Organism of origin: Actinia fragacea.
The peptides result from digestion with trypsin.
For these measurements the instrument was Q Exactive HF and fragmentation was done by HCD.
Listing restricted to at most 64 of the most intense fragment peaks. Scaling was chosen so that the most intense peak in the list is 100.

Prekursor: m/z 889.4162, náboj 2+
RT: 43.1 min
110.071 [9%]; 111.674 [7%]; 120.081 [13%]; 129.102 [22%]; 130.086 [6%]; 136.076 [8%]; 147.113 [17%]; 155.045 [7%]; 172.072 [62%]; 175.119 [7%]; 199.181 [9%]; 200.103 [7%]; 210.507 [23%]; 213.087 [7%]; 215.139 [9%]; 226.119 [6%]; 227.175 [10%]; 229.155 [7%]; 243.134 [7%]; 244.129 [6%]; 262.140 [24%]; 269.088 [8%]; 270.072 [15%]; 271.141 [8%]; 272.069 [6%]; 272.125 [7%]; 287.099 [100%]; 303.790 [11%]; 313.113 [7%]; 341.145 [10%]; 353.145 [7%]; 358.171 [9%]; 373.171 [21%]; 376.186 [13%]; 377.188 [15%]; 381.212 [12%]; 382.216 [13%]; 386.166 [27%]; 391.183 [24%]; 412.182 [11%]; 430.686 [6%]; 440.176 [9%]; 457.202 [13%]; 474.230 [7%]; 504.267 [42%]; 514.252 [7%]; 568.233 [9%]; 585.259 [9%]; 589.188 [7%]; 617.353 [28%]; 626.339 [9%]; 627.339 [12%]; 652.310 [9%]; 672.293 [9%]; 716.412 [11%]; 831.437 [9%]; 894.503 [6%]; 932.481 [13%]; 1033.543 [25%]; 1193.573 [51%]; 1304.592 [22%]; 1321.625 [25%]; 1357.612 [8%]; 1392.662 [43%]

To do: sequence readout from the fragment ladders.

The precursor, m/z 889.4162 with charge state 2+, has neutral mass 1776.818 Da.

Stepping through the y ions from the C-terminus, beginning from water plus a proton (19.018):
y1 147.113: +128.095 = K
y2 262.140: +115.027 = D
y3 391.183: +129.043 = E
y4 504.267: +113.084 = L/I
y5 617.353: +113.086 = L/I
y6 716.412: +99.059 = V
y7 831.437: +115.025 = D
y8 932.481: +101.044 = T
y9 1033.543: +101.062 = T
y10 1193.573: +160.030 = C(+57.02)
y11 1321.625: +128.052 = Q
y12 1392.662: +71.037 = A
Subtract the last y ion from the whole peptide (MH+): 385.16 = a gap, left open

b series | from N-terminus | start H+ (1.007):
b2 172.072: +171.065 = perhaps G + N (order unknown)
b3 287.099: +115.027 = D
b4 386.166: +99.067 = V
b5 457.202: +71.036 = A
b6 585.259: +128.057 = Q

Combined: <171.065>DVAQC(+57.02)TTDVLLEDK. These steps give only the mass of each gap. Any L could be I.

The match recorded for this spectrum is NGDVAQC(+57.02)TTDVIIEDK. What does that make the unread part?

171.065: NG, 171.064 by calculation
The whole peptide comes to 1776.820 Da, against 1776.818 measured.

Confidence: 99%
Peak assignments:
287.10 b3
172.07 b2
1193.57 y10
1392.66 y12
504.27 y4
617.35 y5
386.17 b4
1321.63 y11
1033.54 y9
262.14 y2
391.18 y3
129.10 y1-H2O
1304.59 y11-NH3
373.17 y3-H2O
147.11 y1
270.07 b3-NH3
932.48 y8
457.20 b5
716.41 y6
227.18 internal-II
358.17 a4
652.31 y11-H2O++
585.26 b6
440.18 b5-NH3
568.23 b6-NH3
215.14 internal-IE-CO
831.44 y7
199.18 internal-II-CO
269.09 b3-H2O
272.13 internal-GDV
243.13 internal-IE
155.05 b2-NH3
200.10 internal-AQ
130.09 y1-NH3
244.13 y2-H2O